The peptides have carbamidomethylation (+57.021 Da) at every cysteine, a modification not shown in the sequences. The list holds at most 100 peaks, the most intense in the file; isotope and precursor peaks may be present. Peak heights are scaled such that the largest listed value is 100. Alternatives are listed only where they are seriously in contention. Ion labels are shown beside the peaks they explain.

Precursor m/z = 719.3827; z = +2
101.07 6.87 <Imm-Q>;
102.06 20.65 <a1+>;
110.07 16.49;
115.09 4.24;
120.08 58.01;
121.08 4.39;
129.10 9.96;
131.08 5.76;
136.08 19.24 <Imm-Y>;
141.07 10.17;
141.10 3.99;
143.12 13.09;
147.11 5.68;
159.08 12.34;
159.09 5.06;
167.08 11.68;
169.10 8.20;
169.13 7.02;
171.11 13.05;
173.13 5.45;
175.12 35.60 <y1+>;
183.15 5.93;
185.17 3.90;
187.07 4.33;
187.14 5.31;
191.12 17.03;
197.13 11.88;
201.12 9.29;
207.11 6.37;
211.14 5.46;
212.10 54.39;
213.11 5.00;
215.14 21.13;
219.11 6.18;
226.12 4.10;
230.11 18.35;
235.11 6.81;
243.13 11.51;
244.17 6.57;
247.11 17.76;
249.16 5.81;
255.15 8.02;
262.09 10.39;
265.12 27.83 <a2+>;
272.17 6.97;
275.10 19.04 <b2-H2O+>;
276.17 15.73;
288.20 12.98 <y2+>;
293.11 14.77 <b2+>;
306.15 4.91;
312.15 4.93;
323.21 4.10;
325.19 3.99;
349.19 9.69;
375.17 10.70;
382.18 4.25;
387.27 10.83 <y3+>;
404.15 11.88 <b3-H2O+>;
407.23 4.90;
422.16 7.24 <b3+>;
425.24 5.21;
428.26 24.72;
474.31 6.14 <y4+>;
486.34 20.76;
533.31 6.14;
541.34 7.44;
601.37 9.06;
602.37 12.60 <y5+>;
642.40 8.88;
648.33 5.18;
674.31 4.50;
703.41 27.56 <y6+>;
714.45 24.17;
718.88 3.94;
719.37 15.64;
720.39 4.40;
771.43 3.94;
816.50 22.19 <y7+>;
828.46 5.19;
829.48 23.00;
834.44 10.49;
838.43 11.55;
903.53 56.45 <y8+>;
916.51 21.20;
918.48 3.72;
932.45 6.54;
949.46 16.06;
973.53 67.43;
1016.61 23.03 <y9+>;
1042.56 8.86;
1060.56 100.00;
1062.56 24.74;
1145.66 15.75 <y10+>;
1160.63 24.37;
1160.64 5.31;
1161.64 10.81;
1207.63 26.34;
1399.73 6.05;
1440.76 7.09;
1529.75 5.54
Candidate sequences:
- EYELSLTQSVLR (0.99)
Modifications: none
Formula: C63H104N16O22
Calculated mass: 1436.7511 Da
Precursor mass error: -0.2 ppm
Share of listed intensity explained: 25%
Source protein: Major membrane protein I (mmpI1, A0ABY3YTM6)
Residues: 268-279
Taxon: Streptomyces rimosus
Measured neutral mass: 1436.751 Da

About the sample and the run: Sample from Streptomyces rimosus subsp. rimosus. Sample details: material: cells. Proteolysis: trypsin. Instrument | Q Exactive HF. Fragments with a clear isotope pattern were recalculated as singly charged ions.